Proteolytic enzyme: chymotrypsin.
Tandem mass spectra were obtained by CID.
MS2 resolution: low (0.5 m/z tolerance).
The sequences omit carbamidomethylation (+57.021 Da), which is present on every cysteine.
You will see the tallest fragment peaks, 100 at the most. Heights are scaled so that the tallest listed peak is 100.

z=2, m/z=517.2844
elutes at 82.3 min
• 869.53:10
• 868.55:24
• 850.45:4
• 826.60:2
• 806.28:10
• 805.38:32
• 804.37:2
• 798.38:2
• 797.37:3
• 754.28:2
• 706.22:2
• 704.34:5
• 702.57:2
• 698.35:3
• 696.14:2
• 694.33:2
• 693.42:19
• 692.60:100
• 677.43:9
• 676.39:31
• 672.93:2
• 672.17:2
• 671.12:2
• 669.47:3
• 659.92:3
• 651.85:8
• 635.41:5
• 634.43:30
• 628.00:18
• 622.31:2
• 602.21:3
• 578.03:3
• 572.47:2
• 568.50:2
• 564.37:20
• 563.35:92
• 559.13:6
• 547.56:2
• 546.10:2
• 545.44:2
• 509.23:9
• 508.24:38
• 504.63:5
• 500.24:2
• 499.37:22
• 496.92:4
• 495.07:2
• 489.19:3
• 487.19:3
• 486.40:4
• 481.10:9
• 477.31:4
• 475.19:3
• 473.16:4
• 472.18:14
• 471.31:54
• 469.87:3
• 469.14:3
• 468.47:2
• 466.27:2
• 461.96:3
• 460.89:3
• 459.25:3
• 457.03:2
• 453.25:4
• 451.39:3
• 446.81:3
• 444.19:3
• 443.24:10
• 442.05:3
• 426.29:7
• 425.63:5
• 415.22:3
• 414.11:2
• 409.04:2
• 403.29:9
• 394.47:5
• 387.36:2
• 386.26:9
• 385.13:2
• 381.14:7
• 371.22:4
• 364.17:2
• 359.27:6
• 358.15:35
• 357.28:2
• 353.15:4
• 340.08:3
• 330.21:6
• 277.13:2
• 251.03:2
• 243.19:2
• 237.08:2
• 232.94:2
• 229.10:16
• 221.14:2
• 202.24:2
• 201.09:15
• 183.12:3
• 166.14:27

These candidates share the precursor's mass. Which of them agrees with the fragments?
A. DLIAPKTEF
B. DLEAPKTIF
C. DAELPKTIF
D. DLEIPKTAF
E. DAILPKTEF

The answer is D. b and y ions that find a matching peak: 6 for A, 8 for B, 4 for C, 14 for D and 2 for E.

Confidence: near certain
Peak assignments: 166.14 (y1); 466.27 (y4); 563.35 (y5); 676.39 (y6); 805.38 (y7); 403.29 (y7++); 229.10 (b2); 358.15 (b3); 471.31 (b4); 797.37 (b7); 868.55 (b8); 453.25 (b4-H2O); 850.45 (b8-H2O); 201.09 (a2); 330.21 (a3); 443.24 (a4); 508.24 (p-H2O++); 359.27 (b3 M+1); 472.18 (b4 M+1); 564.37 (y5 M+1); 677.43 (y6 M+1); 806.28 (y7 M+1); 869.53 (b8 M+1)